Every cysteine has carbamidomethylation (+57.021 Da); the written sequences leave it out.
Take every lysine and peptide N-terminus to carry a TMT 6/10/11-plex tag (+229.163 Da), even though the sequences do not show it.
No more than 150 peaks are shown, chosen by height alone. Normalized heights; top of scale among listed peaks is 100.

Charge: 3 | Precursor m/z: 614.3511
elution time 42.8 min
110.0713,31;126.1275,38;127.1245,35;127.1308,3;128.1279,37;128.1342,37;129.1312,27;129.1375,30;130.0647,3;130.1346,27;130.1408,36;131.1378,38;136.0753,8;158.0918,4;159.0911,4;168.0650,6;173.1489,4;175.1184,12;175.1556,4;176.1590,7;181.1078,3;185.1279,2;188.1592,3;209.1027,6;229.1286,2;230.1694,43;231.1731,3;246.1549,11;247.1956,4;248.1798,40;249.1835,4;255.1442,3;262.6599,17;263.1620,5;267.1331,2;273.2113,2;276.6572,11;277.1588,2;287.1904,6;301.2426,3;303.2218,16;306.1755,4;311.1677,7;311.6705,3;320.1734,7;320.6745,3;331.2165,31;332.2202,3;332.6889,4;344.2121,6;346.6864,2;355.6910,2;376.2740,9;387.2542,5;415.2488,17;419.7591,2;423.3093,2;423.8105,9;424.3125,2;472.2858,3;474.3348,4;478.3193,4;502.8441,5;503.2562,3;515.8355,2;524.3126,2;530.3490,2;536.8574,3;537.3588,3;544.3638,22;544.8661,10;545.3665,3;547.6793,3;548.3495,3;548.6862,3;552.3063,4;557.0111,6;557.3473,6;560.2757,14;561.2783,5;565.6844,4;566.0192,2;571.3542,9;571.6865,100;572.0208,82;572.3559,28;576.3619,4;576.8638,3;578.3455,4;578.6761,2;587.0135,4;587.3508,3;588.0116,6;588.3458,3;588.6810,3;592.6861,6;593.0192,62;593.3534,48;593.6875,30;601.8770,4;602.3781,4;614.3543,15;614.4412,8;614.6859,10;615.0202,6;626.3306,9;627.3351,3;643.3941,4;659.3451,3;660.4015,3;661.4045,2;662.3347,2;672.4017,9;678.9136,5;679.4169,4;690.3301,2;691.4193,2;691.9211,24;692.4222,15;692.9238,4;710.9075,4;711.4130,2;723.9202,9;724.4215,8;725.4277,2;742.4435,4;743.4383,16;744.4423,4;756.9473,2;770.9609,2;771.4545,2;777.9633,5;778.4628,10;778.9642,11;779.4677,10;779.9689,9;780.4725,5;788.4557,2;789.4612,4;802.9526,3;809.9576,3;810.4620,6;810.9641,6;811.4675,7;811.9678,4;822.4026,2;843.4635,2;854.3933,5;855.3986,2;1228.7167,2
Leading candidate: TPM(ox)DM(ox)GTIKK, 90%
Elemental formula: C71[13C]12H144N15[15N]3O23S2 | Intensity explained: 44% | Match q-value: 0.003 | Protein: Bromodomain-containing protein 4 (Brd4, Q9ESU6) | Position in protein: 103-112
Assignments: reporter ion = 126.1275, reporter ion = 127.1245, reporter ion = 127.1308, reporter ion = 128.1279, reporter ion = 128.1342, reporter ion = 129.1312, reporter ion = 129.1375, reporter ion = 130.1346, reporter ion = 130.1408, reporter ion = 131.1378, whole tag = 230.1694, whole tag M+1 = 231.1731, a1 = 303.2218, b1 = 331.2165, b1 M+1 = 332.2202, y1 = 376.2740, y3(2+) = 423.8105, y3(2+) M+1 = 424.3125, y4(2+) = 474.3348, y5(2+) = 502.8441, y6-CH4SO(2+) = 544.3638, y6-CH4SO(2+) M+1 = 544.8661, y6-CH4SO(2+) M+2 = 545.3665, y6(2+) = 576.3619, y6(2+) M+1 = 576.8638, precursor-CH4SO(3+) = 593.0192, precursor-CH4SO(3+) M+1 = 593.3534, precursor-CH4SO(3+) M+2 = 593.6875, precursor(3+) = 614.3543, precursor(3+) M+1 = 614.6859, precursor(3+) M+2 = 615.0202, b4-CH4SO = 626.3306, b4-CH4SO M+1 = 627.3351, a4 = 662.3347, b4 = 690.3301

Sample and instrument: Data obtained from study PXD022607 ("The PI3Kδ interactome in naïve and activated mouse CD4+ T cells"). The sample under study is from Mus musculus. Conditions of this sample: material: CD4+ T cell blasts; extract: streptavidin affinity purification; mixed: p110δ-AviTag vs control pull-down, unstimulated vs TCR-stimulated. Enzyme: trypsin. These are HCD spectra acquired on Q Exactive Plus.